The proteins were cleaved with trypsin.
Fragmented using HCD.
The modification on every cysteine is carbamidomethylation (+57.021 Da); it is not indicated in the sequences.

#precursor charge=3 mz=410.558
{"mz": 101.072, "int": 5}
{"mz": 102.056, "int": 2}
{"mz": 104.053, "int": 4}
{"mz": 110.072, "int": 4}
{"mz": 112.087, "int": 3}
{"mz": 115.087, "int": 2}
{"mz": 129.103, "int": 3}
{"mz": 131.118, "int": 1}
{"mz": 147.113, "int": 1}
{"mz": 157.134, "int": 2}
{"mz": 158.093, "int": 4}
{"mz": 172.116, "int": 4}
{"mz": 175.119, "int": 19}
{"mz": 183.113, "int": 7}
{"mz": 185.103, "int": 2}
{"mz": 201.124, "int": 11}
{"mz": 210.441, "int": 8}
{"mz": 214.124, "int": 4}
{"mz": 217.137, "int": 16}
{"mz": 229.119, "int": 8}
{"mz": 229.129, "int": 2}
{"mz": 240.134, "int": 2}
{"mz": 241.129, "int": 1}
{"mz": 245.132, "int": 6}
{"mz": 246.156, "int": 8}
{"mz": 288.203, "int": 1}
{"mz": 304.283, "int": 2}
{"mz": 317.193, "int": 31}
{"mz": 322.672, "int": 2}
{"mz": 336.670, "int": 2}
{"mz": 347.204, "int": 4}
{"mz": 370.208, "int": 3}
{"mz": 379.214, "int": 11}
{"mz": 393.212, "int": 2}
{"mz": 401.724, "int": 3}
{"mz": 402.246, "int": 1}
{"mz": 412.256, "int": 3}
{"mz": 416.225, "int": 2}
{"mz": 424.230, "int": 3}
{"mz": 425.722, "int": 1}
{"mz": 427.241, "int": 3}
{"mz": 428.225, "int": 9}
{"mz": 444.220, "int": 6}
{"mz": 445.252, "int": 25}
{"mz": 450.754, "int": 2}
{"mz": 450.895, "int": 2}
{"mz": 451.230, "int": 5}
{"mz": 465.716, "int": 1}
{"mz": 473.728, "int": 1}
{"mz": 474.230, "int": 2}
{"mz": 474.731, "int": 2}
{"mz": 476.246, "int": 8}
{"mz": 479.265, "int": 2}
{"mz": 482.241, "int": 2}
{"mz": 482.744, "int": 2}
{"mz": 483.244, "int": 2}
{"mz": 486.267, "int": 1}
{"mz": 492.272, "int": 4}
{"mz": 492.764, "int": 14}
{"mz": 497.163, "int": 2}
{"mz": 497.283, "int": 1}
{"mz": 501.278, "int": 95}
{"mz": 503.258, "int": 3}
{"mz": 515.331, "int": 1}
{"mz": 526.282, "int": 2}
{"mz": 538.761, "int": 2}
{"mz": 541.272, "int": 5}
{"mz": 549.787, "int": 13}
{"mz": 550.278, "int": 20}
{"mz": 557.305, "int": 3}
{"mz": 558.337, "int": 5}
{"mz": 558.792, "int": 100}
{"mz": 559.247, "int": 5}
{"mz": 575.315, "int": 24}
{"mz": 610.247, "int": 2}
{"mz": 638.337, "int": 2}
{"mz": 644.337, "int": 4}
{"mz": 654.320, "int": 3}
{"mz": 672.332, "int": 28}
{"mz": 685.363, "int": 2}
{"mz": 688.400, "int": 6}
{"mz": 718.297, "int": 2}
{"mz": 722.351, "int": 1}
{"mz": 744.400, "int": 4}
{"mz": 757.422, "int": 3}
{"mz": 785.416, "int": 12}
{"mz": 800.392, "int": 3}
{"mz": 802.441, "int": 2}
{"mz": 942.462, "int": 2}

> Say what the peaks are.
y1 175.119; y2 246.156; y3 317.193; y4 445.252; y5 558.337; y7 744.400; y8^2 450.754; y9^2 501.278; y10^2 558.792; b2 229.119; b4 486.267; b6 672.332; b6^2 336.670; b7 785.416; b7^2 393.212; b9^2 492.764; y1-NH3 158.093; y2-NH3 229.129; y4-H2O 427.241; y4-NH3 428.225; y9-H2O^2 492.272; y10-H2O^2 549.787; y10-NH3^2 550.278; b6-H2O 654.320; a2 201.124; a6 644.337; a7 757.422; int TRGE 444.220; immonium Q 101.072; immonium E 102.056; immonium R-NH3 112.087

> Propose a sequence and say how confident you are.
  LDTRGELQAAR | 0.99